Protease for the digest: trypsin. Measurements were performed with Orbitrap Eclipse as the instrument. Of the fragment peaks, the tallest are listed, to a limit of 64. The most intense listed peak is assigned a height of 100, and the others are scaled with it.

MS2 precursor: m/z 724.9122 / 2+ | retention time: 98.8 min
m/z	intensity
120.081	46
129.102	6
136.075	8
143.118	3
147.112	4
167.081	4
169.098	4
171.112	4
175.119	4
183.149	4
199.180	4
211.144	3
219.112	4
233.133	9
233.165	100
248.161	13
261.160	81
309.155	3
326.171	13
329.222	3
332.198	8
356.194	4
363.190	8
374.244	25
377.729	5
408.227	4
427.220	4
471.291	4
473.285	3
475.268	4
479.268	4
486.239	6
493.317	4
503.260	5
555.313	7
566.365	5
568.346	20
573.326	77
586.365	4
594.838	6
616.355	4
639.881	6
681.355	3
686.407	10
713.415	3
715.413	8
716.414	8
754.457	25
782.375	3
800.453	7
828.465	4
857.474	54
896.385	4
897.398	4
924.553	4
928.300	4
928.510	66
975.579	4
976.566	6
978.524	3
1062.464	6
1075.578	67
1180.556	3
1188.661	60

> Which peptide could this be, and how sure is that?
FILFAGNLPLDTK (99%)

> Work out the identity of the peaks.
{"120.081": "immonium F", "129.102": "y(1)-H2O", "147.112": "y(1)", "183.149": "int(LP-CO)", "211.144": "int(LP)", "219.112": "int(FA)", "233.165": "a(2)", "248.161": "y(2)", "261.160": "b(2)", "326.171": "int(PLD)", "332.198": "int(LFA)", "356.194": "int(AGNL)", "363.190": "y(3)", "374.244": "b(3)", "427.220": "int(PLDT)", "555.313": "y(5)-H2O", "573.326": "y(5)", "594.838": "y(11)^2", "686.407": "y(6)", "800.453": "y(7)", "857.474": "y(8)", "928.510": "y(9)", "1075.578": "y(10)", "1188.661": "y(11)"}